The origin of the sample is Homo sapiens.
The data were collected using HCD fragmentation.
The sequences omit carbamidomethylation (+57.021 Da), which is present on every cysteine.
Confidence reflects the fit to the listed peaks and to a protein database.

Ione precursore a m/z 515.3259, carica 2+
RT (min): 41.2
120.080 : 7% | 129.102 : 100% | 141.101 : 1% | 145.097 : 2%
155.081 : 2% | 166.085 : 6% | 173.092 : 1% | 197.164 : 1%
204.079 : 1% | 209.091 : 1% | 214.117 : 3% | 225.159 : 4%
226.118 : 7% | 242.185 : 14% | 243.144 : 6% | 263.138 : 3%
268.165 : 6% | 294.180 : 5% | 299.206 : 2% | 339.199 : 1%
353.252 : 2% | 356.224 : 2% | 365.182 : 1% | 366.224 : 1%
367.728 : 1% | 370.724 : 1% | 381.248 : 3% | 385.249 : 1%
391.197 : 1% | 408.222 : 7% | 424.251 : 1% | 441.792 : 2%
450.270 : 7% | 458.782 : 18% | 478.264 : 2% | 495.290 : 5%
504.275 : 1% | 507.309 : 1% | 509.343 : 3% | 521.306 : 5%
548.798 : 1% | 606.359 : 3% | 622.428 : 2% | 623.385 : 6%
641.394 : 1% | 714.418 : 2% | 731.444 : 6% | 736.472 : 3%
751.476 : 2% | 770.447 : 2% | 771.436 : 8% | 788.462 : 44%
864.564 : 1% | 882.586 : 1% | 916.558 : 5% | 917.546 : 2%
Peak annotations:
- imm F, 120.080
- GP internal, 155.081
- y1, 166.085
- b2-NH3, 225.159
- b2, 242.185
- NK internal, 243.144
- GPL internal, 268.165
- y2, 294.180
- b3, 299.206
- y6^2, 366.224
- GPLL internal, 381.248
- y3-NH3, 391.197
- y3, 408.222
- y8-NH3^2, 450.270
- y8^2, 458.782
- y4-NH3, 504.275
- b5, 509.343
- y4, 521.306
- b6, 622.428
- y6-NH3, 714.418
- y6, 731.444
- b7, 736.472
- y7-NH3, 771.436
- y7, 788.462
- b8, 864.564
- y8, 916.558
Rank 1: LKGPLLNKF [very strong, 99%]
Chemical formula: C50H84N12O11 | Mass error: -1.0 ppm | Explained intensity: 51% | Backbone bonds with an ion: 7 of 8 | Neutral mass: 1028.637 Da | Order not shown by the fragments: P4-L5